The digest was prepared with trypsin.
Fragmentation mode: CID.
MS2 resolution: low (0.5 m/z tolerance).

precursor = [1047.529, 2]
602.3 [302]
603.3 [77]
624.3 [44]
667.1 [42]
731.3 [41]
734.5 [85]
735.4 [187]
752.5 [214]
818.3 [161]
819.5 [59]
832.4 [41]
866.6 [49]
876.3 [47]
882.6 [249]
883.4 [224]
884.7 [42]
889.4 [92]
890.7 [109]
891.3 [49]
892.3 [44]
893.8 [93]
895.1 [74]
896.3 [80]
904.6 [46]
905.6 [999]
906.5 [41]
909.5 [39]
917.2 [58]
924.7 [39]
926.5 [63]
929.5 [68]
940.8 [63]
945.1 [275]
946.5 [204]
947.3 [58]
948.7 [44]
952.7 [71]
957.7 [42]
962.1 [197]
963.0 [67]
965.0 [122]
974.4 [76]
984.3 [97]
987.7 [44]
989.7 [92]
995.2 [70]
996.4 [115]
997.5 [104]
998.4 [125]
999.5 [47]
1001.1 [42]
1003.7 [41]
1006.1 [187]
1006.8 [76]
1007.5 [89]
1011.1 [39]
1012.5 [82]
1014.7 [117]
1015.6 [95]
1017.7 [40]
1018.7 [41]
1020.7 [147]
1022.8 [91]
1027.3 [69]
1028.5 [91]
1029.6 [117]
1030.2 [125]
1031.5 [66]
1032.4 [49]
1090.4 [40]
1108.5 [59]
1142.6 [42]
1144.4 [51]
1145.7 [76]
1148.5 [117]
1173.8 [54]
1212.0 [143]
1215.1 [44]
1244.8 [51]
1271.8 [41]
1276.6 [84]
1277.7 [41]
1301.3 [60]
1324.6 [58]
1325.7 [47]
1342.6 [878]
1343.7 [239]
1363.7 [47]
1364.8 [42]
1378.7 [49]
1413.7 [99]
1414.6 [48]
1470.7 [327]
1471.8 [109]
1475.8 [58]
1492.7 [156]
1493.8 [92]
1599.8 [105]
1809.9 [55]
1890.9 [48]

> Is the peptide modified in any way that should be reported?
No modification to report.

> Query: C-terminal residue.
That is lysine (K).

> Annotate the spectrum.
y5: 602.3
y6 +E: 731.3
y7 +S: 818.3
y8 +Q: 946.5
y12: 1342.6
y13 +A: 1413.7
y14 +G: 1470.7
y15 +E: 1599.8
y17 +PL: 1809.9
y17^2+: 905.6
y18^2+ +L: 962.1
b6: 624.3
b8 +GA: 752.5
b12: 1148.5
b13 +Q: 1276.6
b14 +S: 1363.7
b15 +E: 1492.7
b18 +PWD: 1890.9
y8-17: 929.5
y9-17: 1028.5
y12-18: 1324.6
b8-18: 734.5
b8-17: 735.4
b9-17: 832.4
b11-18: 1031.5
b15-17: 1475.8
y5 M+1: 603.3
y7 M+1: 819.5
y8 M+1: 947.3
b13 M+1: 1277.7
y12-18 M+1: 1325.7
y12 M+1: 1343.7
b14 M+1: 1364.8
y13 M+1: 1414.6
y14 M+1: 1471.8
b15 M+1: 1493.8

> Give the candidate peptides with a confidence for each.
1. GNLPLEGAPTVVQSEPWDGK 0.99

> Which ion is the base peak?
The identity of the m/z 905.6 peak is y17^2+: the last 17 residues (PLEGAPTVVQSEPWDGK), charge 2+.

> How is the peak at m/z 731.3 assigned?
m/z 731.3: y6, the last 6 residues (EPWDGK), charge 1+.

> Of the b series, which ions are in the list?
b6, b8, b12, b13, b14, b15 and b18.

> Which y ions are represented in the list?
y5, y6, y7, y8, y12, y13, y14, y15, y17 and y18.